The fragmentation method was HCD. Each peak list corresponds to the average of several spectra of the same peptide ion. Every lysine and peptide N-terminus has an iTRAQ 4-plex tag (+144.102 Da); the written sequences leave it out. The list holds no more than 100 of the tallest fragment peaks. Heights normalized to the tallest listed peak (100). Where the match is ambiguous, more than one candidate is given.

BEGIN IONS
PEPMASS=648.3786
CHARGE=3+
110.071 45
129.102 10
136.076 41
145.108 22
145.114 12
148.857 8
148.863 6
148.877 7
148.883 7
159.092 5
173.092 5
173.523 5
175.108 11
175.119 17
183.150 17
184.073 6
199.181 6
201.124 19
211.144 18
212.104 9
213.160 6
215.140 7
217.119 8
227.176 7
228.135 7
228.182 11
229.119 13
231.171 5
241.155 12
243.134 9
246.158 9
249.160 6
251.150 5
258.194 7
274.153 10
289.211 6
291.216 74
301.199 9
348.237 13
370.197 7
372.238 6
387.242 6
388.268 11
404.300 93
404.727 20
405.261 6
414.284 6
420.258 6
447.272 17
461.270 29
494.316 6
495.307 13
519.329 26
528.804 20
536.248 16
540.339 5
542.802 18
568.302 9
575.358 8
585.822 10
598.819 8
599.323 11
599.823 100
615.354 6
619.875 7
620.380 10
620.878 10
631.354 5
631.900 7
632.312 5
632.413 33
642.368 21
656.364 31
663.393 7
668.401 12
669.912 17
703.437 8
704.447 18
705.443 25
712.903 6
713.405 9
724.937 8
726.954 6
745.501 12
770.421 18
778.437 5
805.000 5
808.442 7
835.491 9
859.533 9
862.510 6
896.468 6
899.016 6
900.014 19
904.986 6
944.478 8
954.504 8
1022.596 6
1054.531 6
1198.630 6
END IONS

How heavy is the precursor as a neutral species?
1942.114 Da; that is (m/z − 1.00728) times 3.

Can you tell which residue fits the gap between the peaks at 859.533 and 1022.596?
They sit 163.063 apart, and that matches tyrosine (Y) (residue mass 163.063).

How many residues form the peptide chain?
Residues: 12.

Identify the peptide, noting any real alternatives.
#1 EFDKLYNILDIK	very high

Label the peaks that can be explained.
immonium Y (136.076), cleaved tag (145.108), internal IL-CO (199.181), internal LD-CO (201.124), internal IL (227.176), internal NI (228.135), internal LD (229.119), a1 (246.158), b1 (274.153), y1 (291.216), y2 (404.300), b4++ (404.727), b5++ (461.270), y3 (519.329), b3 (536.248), b6++ (542.802), b7++ (599.823), y4 (632.413), b8++ (656.364), internal KLYN (663.393), y9++ (704.447), b9++ (712.903), b9++ isotope (713.405), y5 (745.501), b10++ (770.421), b4 (808.442), y11++ (835.491), y6 (859.533), y7 (1022.596), b7 (1198.630)